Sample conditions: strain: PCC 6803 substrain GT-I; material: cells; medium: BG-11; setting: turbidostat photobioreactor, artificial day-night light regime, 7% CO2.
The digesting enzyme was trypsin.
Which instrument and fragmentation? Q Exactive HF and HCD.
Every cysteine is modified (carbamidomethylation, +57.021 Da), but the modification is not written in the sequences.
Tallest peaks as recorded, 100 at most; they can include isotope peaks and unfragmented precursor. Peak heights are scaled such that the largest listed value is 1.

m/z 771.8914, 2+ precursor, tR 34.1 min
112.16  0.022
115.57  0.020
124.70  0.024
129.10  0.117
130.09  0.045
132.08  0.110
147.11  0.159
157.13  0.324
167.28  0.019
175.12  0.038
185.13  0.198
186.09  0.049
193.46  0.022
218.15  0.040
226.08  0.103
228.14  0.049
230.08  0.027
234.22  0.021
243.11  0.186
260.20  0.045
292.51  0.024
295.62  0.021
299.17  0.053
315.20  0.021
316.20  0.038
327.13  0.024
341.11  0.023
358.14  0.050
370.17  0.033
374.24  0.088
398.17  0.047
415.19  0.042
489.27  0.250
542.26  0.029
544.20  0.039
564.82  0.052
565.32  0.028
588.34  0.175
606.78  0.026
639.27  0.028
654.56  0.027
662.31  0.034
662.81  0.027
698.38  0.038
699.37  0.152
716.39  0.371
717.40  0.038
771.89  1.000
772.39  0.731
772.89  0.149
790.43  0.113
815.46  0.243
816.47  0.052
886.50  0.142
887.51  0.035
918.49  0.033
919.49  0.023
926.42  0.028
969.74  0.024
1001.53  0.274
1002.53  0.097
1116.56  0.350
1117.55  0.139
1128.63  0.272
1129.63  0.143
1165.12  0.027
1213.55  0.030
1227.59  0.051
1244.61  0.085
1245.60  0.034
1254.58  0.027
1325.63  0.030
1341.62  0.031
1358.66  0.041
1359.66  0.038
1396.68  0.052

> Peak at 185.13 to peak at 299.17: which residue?
Gap 114.04: asparagine (N), residue mass 114.04.

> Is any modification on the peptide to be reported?
None to report.

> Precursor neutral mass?
1541.768 Da, calculated as (m/z − 1.00728) × 2.

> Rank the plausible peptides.
ALNQDDAVQVDNLK
Assignment confidence: 0.99
Other possibilities: n/a

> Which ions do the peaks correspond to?
- 147.11: y1
- 260.20: y2
- 374.24: y3
- 489.27: y4
- 588.34: y5
- 716.39: y6
- 815.46: y7
- 886.50: y8
- 1001.53: y9
- 1116.56: y10
- 1244.61: y11
- 1358.66: y12
- 185.13: b2
- 299.17: b3
- 542.26: b5
- 1396.68: b13
- 129.10: y1-H2O
- 130.09: y1-NH3
- 698.38: y6-H2O
- 699.37: y6-NH3
- 1227.59: y11-NH3
- 1341.62: y12-NH3
- 639.27: b6-H2O
- 157.13: a2
- 771.89: p 2+
- 228.14: int(LN)
- 230.08: int(DN)
- 243.11: int(NQ)
- 358.14: int(NQD)
- 717.40: y6 iso1
- 772.39: p 2+ iso1
- 772.89: p 2+ iso2
- 816.47: y7 iso1
- 1002.53: y9 iso1
- 1117.55: y10 iso1
- 1245.60: y11 iso1
- 1359.66: y12 iso1
Probable second peptide in the scan: SAANAPIQGSSADIIK, 2+, precursor 771.91. Ions: b5 415.19, y8 790.43, y9 918.49, y11 1128.63